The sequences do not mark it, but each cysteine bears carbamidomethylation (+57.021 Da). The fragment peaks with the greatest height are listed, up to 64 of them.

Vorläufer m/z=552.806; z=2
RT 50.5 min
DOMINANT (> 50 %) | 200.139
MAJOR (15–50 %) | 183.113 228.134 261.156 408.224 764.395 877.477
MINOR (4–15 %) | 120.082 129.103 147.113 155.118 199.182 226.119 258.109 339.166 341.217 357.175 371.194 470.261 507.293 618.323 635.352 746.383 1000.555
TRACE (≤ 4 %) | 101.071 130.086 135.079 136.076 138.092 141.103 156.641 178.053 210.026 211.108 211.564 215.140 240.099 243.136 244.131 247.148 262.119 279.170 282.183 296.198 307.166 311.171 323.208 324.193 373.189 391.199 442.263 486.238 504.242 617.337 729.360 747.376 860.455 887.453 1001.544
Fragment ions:
147.113	y1 +K
261.156	y2 +N
408.224	y3 +F
507.293	y4 +V
635.352	y5 +Q
764.395	y6 +E
877.477	y7 +I
228.134	b2 +NL
341.217	b3 +I
470.261	b4 +E
129.103	y1-H2O
130.086	y1-NH3
244.131	y2-NH3
391.199	y3-NH3
618.323	y5-NH3
746.383	y6-H2O
860.455	y7-NH3
211.108	b2-NH3
323.208	b3-H2O
324.193	b3-NH3
200.139	a2
442.263	a4
215.140	int(IE-CO)
240.099	int(EQ-H2O)
243.136	int(IE)
258.109	int(EQ)
262.119	int(FN)
339.166	int(EQV-H2O)
357.175	int(EQV)
371.194	int(IEQ)
504.242	int(EQVF)
101.071	immonium Q
120.082	immonium F
Matches:
#1 NLIEQVFNK, very high
Monoisotopic mass: 1103.5975 Da | Cleavages seen: 7 of 8

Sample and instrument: The peptides come from proteins digested with trypsin. MS2 spectra: HCD, acquired on Q Exactive.